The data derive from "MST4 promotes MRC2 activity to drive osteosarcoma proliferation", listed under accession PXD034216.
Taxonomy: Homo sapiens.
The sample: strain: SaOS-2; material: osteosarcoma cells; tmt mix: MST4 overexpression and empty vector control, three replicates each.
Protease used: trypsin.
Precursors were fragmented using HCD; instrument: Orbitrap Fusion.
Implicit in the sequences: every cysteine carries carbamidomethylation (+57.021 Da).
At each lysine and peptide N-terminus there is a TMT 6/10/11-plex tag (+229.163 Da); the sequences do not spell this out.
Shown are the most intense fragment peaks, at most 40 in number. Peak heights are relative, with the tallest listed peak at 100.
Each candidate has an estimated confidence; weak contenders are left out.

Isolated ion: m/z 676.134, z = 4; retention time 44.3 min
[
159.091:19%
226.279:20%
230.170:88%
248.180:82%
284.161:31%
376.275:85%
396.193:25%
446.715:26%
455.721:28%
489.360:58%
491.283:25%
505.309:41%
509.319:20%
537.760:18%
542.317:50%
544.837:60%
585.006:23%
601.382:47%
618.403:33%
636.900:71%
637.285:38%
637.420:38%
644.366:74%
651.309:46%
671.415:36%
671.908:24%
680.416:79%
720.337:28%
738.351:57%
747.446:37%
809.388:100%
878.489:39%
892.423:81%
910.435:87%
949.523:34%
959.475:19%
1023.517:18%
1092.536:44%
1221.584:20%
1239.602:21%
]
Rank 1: SKLETAIASHQQAMEELK [99%]
Chemical formula: C109[13C]12H204N27[15N]3O36S; Explained intensity: 44%; Bond coverage: 12 of 17; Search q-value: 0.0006; Protein: CAP-Gly domain-containing linker protein 1 (CLIP1, P30622); Location: 625-642; Measured neutral mass: 2700.507 Da; Stretches of unproven order: S1-T5, H10-Q11
Ions assigned:
m/z 230.170: tag ion
m/z 376.275: y1
m/z 489.360: y2
m/z 509.319: b5²⁺
m/z 542.317: b11³⁺
m/z 544.837: b6²⁺
m/z 585.006: b12³⁺
m/z 601.382: b7²⁺
m/z 618.403: y3
m/z 636.900: b8²⁺
m/z 671.415: b9-H2O²⁺
m/z 671.908: b9-NH3²⁺
m/z 680.416: b9²⁺
m/z 747.446: y4
m/z 878.489: y5
m/z 949.523: y6